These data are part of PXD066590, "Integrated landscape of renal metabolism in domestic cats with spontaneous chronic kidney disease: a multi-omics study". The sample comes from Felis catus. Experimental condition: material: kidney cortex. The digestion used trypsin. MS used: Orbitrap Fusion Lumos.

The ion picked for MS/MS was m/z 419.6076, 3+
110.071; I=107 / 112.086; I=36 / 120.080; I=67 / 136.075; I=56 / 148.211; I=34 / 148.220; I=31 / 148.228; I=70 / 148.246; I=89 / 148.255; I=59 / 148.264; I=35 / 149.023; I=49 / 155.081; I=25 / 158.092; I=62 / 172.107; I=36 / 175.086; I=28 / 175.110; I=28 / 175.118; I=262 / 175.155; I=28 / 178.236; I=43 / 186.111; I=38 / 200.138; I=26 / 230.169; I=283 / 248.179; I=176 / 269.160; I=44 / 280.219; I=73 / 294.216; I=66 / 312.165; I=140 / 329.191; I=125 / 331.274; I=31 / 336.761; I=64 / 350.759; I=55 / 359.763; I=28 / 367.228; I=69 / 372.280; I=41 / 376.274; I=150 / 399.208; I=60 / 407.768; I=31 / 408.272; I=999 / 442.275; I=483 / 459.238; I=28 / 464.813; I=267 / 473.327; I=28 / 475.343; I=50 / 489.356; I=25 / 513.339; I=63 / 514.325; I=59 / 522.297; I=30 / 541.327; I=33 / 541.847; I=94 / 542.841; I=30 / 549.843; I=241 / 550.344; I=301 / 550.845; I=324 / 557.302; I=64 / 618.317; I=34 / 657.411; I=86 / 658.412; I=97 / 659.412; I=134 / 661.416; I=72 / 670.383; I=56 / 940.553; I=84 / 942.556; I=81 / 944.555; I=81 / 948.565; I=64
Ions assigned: R-NH3 immonium = 112.086; int. PG = 155.081; y1-NH3 = 158.092; y1 = 175.118; cleaved tag = 230.169; b1^2 = 294.216; y3-NH3 = 312.165; y3 = 329.191; b2^2 = 350.759; b3^2 = 408.272; y4 = 442.275; b4^2 = 464.813; b5^2 = 513.339; b6^2 = 541.847; y5 = 557.302; y6 = 670.383
Assignment: [TMT6plex]-K[TMT6plex]LDLPGR
Probability: 0.99
Chemical formula: C51[13C]8H103N13[15N]2O14 | Protein: CN hydrolase domain-containing protein (UPB1, A0ABI8A9B9) | Organism: Felis catus